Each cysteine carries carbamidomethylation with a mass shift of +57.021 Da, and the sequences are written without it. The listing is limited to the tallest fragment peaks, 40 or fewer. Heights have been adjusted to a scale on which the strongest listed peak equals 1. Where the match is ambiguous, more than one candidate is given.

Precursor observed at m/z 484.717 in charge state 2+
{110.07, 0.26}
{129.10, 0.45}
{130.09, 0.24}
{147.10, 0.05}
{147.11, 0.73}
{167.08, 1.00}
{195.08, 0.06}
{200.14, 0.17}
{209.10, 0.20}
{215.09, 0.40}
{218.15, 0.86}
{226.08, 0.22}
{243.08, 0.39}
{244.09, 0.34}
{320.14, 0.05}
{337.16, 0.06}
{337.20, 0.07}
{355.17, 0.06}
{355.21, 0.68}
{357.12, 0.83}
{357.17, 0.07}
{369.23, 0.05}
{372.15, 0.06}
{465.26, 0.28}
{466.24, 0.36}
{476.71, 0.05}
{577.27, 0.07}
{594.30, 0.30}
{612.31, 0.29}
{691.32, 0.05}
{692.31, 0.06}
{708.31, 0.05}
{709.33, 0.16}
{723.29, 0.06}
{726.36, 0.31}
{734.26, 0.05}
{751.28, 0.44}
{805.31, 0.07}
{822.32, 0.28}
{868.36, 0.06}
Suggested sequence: [-17.0265]-QMNEQHAK
Match probability: 0.99
PTMs: cyclisation to pyroglutamate on the N-terminus; Calculated mass: 967.4182 Da; Cleavages seen: 5 of 7; From protein: Cerebellar degeneration-related protein 2 (CDR2, Q01850); Location: 75-82; Species: Homo sapiens
Peak assignments: 110.07 [immonium H], 129.10 [y1-H2O], 130.09 [y1-NH3], 147.11 [y1], 200.14 [y2-H2O], 209.10 [int(HA)], 215.09 [a2], 218.15 [y2], 226.08 [int(NE-H2O)], 243.08 [b2], 244.09 [int(NE)], 337.16 [int(QHA)], 337.20 [y3-H2O], 355.17 [y6-NH3 2+], 355.21 [y3], 357.12 [b3], 372.15 [int(NEQ)], 465.26 [y4-H2O], 466.24 [y4-NH3], 594.30 [y5-H2O], 612.31 [y5], 709.33 [y6-NH3], 723.29 [a6], 726.36 [y6], 734.26 [b6-NH3], 751.28 [b6], 822.32 [b7]

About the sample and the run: The sample originates from Homo sapiens. The proteins had been digested by trypsin. Acquired with HCD fragmentation.